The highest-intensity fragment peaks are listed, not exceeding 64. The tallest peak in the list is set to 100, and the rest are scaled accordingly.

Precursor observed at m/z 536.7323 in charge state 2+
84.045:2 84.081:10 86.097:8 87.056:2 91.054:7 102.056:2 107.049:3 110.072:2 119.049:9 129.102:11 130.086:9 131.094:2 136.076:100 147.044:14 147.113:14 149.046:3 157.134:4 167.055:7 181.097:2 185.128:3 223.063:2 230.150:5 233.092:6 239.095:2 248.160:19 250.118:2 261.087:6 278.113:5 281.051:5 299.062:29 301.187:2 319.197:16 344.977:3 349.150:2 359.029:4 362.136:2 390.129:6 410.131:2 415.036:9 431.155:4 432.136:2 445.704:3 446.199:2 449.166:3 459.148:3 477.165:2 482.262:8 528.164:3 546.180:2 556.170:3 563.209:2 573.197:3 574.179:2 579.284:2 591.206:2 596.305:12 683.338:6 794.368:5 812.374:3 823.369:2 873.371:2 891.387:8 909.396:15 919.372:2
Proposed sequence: YN(-nh3)ESNYATK
Posterior probability: 0.75
Runners-up: -
What each peak is:
  147.113 y1+
  248.160 y2+
  319.197 y3+
  482.262 y4+
  596.305 y5+
  683.338 y6+
  812.374 y7+
  909.396 y8+
  261.087 b2+
  390.129 b3+
  477.165 b4+
  591.206 b5+
  129.102 y1-H2O+
  130.086 y1-NH3+
  230.150 y2-H2O+
  301.187 y3-H2O+
  579.284 y5-NH3+
  794.368 y7-H2O+
  891.387 y8-H2O+
  446.199 y8-H2O++
  459.148 b4-H2O+
  573.197 b5-H2O+
  574.179 b5-NH3+
  233.092 a2+
  362.136 a3+
  449.166 a4+
  563.209 a5+
  250.118 internal NY-CO
  278.113 internal NY
  349.150 internal NYA
  84.045 E-H2O immonium
  84.081 K-NH3 immonium
  87.056 N immonium
  102.056 E immonium
  136.076 Y immonium

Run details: Sample species: Segatella baroniae B14. Sample details: strain: B14; material: cells; medium: M2-B. Protein cleavage by trypsin. Instrument: Q Exactive HF (fragmentation by HCD).